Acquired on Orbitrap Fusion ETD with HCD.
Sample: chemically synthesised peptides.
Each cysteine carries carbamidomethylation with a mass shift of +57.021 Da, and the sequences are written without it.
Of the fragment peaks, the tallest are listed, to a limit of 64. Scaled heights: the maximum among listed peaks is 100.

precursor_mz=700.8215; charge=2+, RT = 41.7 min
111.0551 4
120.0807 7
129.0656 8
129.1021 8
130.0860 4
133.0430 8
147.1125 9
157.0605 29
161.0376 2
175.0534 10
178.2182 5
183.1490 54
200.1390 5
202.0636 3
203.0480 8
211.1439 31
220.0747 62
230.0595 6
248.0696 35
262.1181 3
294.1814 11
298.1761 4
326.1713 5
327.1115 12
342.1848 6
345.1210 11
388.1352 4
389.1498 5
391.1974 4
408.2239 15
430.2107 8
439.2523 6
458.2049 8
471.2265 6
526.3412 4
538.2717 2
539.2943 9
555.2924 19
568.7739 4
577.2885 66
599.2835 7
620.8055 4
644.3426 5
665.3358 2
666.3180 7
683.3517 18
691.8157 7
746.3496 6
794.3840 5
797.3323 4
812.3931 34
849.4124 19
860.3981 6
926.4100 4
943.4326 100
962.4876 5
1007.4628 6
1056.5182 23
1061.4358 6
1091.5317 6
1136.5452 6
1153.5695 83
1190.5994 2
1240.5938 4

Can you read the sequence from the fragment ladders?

For the precursor at m/z 700.8215 in charge state 2+, the neutral mass is 1399.628 Da.

Take water plus a proton (19.018) as the start and read the y series from the C-terminus:
y1 147.1125: +128.0947 = K
y2 294.1814: +147.0689 = F
y3 408.2239: +114.0425 = N
y4 555.2924: +147.0685 = F
y5 683.3517: +128.0593 = Q
y6 812.3931: +129.0414 = E
y7 943.4326: +131.0395 = M
y8 1056.5182: +113.0856 = L/I
y9 1153.5695: +97.0513 = P
y10 1240.5938: +87.0243 = S
Gap from the last y ion to MH+: 160.04 = C(+57.02)

b series, read from the N-terminus, starting from a proton (1.007):
b2 248.0696: +247.0623 = a gap consistent with C(+57.02) + S
b3 345.1210: +97.0514 = P
b4 458.2049: +113.0839 = L/I

The spectrum is assigned to CSPIMEQFNFK, calculated mass 1399.626 Da. Caveat: nothing in these steps tells L from I.

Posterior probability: 99%
Fragment matches: immonium F (120.08); y1-H2O+ (129.10); y1-NH3+ (130.09); a1+ (133.04); y1+ (147.11); internal PI-CO (183.15); internal PI (211.14); a2+ (220.07); b2-H2O+ (230.06); b2+ (248.07); internal FN (262.12); y2+ (294.18); internal SPI (298.18); b3-H2O+ (327.11); internal PIM (342.18); b3+ (345.12); internal MEQ (389.15); y3-NH3+ (391.20); y3+ (408.22); a4+ (430.21); b4+ (458.20); internal PIME (471.23); y4+ (555.29); y9-NH3++ (568.77); y9++ (577.29); internal PIMEQ (599.28); y10++ (620.81); y5-NH3+ (666.32); y5+ (683.35); prec-H2O++ (691.82); internal PIMEQF (746.35); y6-H2O+ (794.38); y6+ (812.39); y7-NH3+ (926.41); y7+ (943.43); y8+ (1056.52); y9-NH3+ (1136.55); y9+ (1153.57); y10+ (1240.59)